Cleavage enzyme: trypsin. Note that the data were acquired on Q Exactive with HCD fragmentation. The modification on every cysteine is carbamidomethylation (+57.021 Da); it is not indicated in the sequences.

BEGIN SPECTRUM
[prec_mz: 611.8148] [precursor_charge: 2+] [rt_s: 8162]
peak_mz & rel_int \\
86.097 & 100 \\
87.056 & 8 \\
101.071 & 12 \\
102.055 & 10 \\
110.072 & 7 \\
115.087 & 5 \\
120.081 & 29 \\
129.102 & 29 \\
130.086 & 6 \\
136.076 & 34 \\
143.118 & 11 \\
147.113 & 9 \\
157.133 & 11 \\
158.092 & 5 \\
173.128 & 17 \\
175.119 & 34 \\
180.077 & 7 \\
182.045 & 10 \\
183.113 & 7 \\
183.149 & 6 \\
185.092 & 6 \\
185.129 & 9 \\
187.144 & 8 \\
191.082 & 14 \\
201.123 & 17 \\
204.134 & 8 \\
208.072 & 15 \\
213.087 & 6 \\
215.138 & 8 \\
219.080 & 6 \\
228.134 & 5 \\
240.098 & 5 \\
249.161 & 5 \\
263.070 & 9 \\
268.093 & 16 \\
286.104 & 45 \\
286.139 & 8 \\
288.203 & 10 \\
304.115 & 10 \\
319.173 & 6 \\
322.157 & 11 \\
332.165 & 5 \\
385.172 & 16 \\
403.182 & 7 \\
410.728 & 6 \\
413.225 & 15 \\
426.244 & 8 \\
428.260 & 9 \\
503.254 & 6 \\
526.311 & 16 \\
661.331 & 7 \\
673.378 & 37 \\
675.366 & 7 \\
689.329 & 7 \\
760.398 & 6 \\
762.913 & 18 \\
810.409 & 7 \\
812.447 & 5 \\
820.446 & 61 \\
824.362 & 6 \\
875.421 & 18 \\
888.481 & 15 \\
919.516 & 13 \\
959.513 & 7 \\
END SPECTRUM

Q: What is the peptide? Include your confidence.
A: DSTVFFITHR
Estimated confidence: 99%

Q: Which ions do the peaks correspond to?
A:
  86.097 immonium L/I
  110.072 immonium H
  120.081 immonium F
  158.092 y1-NH3
  173.128 internal TV-CO
  175.119 y1
  183.113 internal TV-H2O
  187.144 internal IT-CO
  201.123 internal TV
  215.138 internal IT
  286.104 b3-H2O
  304.115 b3
  385.172 b4-H2O
  403.182 b4
  410.728 y6^2
  413.225 y3
  526.311 y4
  673.378 y5
  810.409 b7
  820.446 y6
  919.516 y7

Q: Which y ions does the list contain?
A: y1, y3, y4, y5, y6 and y7.

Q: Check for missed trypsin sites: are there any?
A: No.

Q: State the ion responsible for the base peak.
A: Identity of m/z 86.097: immonium L/I - the immonium ion of leucine or isoleucine.

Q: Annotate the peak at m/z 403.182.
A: The ion b4 accounts for m/z 403.182: the first 4 residues (DSTV), charge 1+.